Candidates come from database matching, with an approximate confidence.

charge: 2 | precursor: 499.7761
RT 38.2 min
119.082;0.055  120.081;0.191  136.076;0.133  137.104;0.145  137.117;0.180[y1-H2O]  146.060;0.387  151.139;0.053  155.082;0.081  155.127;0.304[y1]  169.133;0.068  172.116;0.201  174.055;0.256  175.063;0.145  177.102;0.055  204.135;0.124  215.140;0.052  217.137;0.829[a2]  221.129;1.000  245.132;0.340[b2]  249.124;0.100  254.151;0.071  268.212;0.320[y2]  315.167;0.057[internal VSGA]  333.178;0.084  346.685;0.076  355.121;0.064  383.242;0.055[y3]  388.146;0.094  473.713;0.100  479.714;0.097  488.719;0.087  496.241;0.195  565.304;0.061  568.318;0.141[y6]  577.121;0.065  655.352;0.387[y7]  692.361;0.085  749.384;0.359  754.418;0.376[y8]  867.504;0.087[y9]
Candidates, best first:
1. MLVSGAGDIK(+8) [almost certain, 99%]
Monoisotopic mass: 997.5358 Da; Precursor error: +1.9 ppm; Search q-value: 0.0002; Observed mass: 997.538 Da; Order not fixed by the main ion series: G5-G7

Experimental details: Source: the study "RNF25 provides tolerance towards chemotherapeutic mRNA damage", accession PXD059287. Material from Homo sapiens was analysed. SILAC HAP1 lysates (RIPA, 500 mM NaCl, sonication) pooled 1:1:1, acetone precipitated, trypsin digested; diGly antibody or TiO2 enrichment, SCX fractionation, StageTips; nanoLC C18 55 cm, DDA top15 HCD on Orbitrap. Experimental condition: strain: HAP1; material: cells; dose: 5 µM; time: 4 hours; extract: diGly (ubiquitin remnant) peptide enrichment. For digestion, trypsin was used. Fragmentation by HCD; spectra measured on Q Exactive Plus.